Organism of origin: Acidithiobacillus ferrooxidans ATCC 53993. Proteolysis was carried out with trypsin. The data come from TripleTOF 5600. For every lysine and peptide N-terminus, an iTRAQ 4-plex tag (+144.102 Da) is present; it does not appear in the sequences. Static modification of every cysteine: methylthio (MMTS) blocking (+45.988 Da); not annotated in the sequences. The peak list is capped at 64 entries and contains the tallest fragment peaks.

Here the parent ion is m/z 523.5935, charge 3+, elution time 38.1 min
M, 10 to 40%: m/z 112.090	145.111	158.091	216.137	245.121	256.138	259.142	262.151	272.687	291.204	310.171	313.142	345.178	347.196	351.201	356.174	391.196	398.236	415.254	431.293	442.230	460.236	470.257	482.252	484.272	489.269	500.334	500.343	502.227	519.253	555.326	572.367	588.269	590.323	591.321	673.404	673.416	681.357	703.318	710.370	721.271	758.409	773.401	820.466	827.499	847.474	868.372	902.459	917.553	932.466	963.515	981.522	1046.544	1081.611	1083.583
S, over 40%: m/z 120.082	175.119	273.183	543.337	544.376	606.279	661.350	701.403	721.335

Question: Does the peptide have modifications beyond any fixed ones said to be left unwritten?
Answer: No modifications to list.

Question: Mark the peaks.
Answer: {"y_1": 175.119, "y_2": 262.151, "y_3": 391.196, "y_4": 519.253, "y_5": 606.279, "y_7": 868.372, "b_4": 572.367, "b_5": 701.403, "b_5(2+)": 351.201, "b_7": 963.515, "b_7(2+)": 482.252, "y_1-17": 158.091, "y_2-17": 245.121, "y_4-17": 502.227, "y_5-18": 588.269, "a_3": 431.293, "a_5": 673.416, "imm. F": 120.082, "whole tag": 145.111}

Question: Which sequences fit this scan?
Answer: RGTIEFDSQESR (99%)